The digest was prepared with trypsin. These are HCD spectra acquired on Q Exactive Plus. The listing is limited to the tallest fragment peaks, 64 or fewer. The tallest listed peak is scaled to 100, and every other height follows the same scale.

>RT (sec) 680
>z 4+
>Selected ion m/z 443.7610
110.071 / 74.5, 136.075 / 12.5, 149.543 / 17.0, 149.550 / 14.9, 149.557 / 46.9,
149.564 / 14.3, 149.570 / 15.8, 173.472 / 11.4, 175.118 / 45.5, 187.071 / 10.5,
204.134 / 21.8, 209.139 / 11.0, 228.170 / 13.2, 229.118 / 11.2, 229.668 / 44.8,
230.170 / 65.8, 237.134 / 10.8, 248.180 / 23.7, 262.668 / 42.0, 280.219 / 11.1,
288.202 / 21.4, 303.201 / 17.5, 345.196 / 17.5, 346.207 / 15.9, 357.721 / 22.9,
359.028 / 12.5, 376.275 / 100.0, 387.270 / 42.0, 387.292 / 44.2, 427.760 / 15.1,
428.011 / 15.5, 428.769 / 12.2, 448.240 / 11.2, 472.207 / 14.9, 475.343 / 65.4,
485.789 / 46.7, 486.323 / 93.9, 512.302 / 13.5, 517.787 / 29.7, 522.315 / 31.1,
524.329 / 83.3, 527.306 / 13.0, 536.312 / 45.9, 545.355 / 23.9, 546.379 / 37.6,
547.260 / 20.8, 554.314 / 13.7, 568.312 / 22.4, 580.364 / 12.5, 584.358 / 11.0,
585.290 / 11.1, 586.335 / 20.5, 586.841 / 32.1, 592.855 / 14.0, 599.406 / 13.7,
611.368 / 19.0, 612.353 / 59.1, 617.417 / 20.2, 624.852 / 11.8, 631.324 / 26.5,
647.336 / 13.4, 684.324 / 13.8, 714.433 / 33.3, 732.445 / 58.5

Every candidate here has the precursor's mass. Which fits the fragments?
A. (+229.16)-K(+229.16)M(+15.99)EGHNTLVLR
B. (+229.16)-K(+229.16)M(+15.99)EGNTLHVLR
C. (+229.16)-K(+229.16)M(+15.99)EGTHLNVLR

B, which is (+229.16)-K(+229.16)M(+15.99)EGNTLHVLR. Tally of matched b and y ions: 3 for A, 8 for B and 3 for C.

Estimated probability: 99%
Matched peaks: [(175.118, "y1"), (288.202, "y2"), (387.270, "y3"), (524.329, "y4"), (262.668, "y4²⁺"), (517.787, "b5²⁺"), (568.312, "b6²⁺"), (624.852, "b7²⁺"), (427.760, "precursor-CH4SO⁴⁺"), (110.071, "immonium H"), (230.170, "intact tag"), (428.011, "precursor-CH4SO⁴⁺ 13C")]